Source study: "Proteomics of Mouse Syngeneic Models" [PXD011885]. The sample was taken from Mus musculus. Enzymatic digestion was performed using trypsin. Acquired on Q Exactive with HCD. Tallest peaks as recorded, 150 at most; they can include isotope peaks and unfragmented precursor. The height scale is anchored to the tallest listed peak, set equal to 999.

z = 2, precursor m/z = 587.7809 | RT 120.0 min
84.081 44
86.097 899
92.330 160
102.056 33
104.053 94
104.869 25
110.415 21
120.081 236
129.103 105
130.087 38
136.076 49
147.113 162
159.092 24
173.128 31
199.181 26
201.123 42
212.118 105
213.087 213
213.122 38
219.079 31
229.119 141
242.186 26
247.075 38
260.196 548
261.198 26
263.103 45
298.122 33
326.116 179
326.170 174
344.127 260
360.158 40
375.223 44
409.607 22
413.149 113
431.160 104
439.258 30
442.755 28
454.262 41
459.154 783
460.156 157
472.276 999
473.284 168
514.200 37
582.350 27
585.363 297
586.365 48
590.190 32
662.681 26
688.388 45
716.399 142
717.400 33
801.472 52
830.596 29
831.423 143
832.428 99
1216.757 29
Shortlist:
1. C[Pyro-carbamidomethyl]SLDMIPDLK - 0.70
Observed mass: 1173.547 Da
Peaks accounted for: 84.081 immonium K-NH3, 86.097 immonium L/I, 104.053 immonium M, 129.103 y_1-H2O, 130.087 y_1-NH3, 147.113 y_1, 173.128 SL-CO internal, 201.123 SL internal, 213.087 PD internal, 219.079 DM-CO internal, 229.119 LD internal, 242.186 y_2-H2O, 247.075 DM internal, 260.196 y_2, 261.198 y_2 M+1, 326.116 b_3-H2O, 326.170 IPD internal, 344.127 b_3, 360.158 LDM internal, 375.223 y_3, 431.160 a_4, 454.262 y_4-H2O, 459.154 b_4, 460.156 b_4 M+1, 472.276 y_4, 473.284 y_4 M+1, 585.363 y_5, 586.365 y_5 M+1, 590.190 b_5, 716.399 y_6, 717.400 y_6 M+1, 831.423 y_7, 832.428 y_7 M+1